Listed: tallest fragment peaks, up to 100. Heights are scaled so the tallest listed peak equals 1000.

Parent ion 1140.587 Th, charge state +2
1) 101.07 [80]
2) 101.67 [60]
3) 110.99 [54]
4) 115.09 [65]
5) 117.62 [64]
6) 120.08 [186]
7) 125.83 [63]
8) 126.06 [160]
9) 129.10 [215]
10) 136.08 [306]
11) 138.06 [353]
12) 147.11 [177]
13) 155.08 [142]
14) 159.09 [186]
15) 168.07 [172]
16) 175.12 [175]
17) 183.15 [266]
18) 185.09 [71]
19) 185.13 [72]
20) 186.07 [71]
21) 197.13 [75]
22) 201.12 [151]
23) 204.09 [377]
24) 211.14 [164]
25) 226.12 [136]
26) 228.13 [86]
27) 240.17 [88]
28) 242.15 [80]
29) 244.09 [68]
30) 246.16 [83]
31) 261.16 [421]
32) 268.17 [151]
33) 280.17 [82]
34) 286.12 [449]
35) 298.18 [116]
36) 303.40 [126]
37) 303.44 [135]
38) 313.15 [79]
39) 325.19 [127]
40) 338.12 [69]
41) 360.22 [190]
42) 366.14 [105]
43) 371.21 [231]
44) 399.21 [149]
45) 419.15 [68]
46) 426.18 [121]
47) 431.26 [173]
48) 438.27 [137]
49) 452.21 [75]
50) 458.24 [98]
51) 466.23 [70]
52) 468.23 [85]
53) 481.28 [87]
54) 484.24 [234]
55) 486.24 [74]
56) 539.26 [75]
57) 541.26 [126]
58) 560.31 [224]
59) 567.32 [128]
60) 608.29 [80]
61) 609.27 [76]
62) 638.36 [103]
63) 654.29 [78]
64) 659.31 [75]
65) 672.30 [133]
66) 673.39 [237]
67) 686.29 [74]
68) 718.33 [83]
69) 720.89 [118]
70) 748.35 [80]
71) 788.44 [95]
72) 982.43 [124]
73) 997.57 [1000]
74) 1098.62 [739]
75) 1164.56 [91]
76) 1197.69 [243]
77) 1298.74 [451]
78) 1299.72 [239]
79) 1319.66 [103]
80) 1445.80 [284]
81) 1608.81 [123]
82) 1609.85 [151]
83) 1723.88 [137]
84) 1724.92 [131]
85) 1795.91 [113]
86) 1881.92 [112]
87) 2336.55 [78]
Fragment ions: y1 +K 147.11; y3 +GG 261.16; y4 +V 360.22; y5 +A 431.26; y6 +E 560.31; y7 +L 673.39; y10 +PQV 997.57; y11 +T 1098.62; y12 +V 1197.69; y13 +T 1298.74; y14 +F 1445.80; y16 +DY 1723.88; b3 +MGP 286.12; b4 +L 399.21; b5 +S 486.24; b7 +AD 672.30; b9 +YF 982.43; y1-H2O 129.10; b5-H2O 468.23; b6-H2O 539.26; b7-H2O 654.29; b11-H2O 1164.56; a4 371.21; int(GP) 155.08; int(PL-CO) 183.15; int(LS) 201.12; int(PL) 211.14; int(PQ) 226.12; int(QV) 228.13; int(GPL) 268.17; int(PLS-H2O) 280.17; int(PLS) 298.18; int(PQV) 325.19; int(PQVL) 438.27; int(PLSAD) 484.24; int(PQVLE) 567.32; immonium Q 101.07; immonium F 120.08; immonium Y 136.08
Plausible peptides:
* MGPLSADYFTVTPQVLEAVGGK [0.99]
Molecular formula: C103H162N24O32S; Calculated mass: 2279.1508 Da; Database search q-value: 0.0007; Measured neutral mass: 2279.159 Da; Residues the ladder does not order: M1-P3, P13-V15

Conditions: Proteins were subjected to digestion with trypsin. Fragmentation was carried out by HCD.